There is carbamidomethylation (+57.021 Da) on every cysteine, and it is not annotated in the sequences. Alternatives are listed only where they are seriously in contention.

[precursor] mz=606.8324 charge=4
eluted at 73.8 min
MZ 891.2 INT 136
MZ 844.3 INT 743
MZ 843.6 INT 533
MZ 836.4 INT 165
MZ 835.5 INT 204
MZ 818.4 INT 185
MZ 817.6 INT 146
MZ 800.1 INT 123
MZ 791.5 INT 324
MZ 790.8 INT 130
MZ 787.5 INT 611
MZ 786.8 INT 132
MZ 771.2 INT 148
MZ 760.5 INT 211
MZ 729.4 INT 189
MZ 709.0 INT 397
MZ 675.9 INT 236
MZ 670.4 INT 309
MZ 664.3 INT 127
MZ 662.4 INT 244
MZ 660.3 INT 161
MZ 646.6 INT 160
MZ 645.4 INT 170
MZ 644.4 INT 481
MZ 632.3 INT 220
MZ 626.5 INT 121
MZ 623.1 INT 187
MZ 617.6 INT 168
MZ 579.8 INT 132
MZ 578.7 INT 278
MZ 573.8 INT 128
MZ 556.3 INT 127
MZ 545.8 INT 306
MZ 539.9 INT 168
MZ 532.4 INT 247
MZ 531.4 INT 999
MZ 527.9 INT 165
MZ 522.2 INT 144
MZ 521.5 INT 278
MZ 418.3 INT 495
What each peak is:
- y4, 418.3
- y5 +L, 531.4
- y6 +I, 644.4
- y7 +F, 791.5
- b6, 662.4
- b15(2+), 817.6
- b16(2+) +F, 891.2
- y5 isotope, 532.4
- y6 isotope, 645.4
Sequence: N(+0.98)GKVFDKNTKGKPFAFILGRGE, 0.65; alternatively NGKVFDKN(+0.98)TKGKPFAFILGRGE, 0.20; alternatively none of these, 0.15
The fragments leave the site open.
Taxon: Schizosaccharomyces pombe
Neutral mass: 2423.300 Da

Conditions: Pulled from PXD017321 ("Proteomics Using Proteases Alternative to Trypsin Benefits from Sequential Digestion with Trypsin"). Sample species: Schizosaccharomyces pombe OY26. Recorded for this sample: strain: oy26; material: whole cell lysate; extract: in-gel digest with GluC. Protein digestion was performed with Glu-C. Instrument and fragmentation method: LTQ Orbitrap Elite, CID. MS2 resolution: low (0.5 m/z tolerance).